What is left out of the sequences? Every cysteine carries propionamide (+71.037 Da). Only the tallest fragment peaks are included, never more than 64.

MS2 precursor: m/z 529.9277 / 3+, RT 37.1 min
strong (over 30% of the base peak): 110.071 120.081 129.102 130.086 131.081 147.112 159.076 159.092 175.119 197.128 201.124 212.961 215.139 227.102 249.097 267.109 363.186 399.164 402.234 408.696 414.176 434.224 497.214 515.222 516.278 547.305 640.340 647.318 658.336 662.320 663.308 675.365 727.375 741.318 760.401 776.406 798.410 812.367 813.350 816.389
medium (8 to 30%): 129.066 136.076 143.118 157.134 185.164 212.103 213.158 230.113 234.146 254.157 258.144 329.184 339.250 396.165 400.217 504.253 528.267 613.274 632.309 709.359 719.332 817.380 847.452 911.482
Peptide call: EHFTPEATQLASEK (prob. 99%)
Theoretical neutral mass: 1586.7577 Da; Precursor error: +2.3 ppm; Matched intensity: 49%; Bonds covered: 10 of 13; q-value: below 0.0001; Protein: Poly [ADP-ribose] polymerase (PARP4, A0AAA9SNH8); Taxon: Bos taurus; Precursor neutral mass: 1586.761 Da; Order taken from the database: E1-H2, P5-E6, S12-E13
Ions assigned: y5 547.305, y4 434.224, y1-18 129.102, b3 414.176, b4 515.222, y1 147.112, b2-18 249.097, y3 363.186, immonium F 120.081, b2 267.109, y6 675.365, y6-17 658.336, b4-18 497.214, int. AS-28 131.081, y1-17 130.086, b6 741.318, immonium H 110.071, int. AS 159.076, y7 776.406, int. PE 227.102, int. TQ 230.113, y10-18^2 528.267, y6-18^2 329.184, y2-18 258.144, int. TQ-18 212.103, y8 847.452, int. QLAS 400.217, b3-18 396.165

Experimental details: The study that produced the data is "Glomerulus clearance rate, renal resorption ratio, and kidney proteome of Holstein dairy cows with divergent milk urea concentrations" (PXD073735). The sample material stems from Bos taurus. Conditions of this sample: strain: German Holstein; material: kidney cortex and medulla; medium: total mixed ration, 15% crude protein. The digesting enzyme was trypsin. The data come from Q Exactive HF.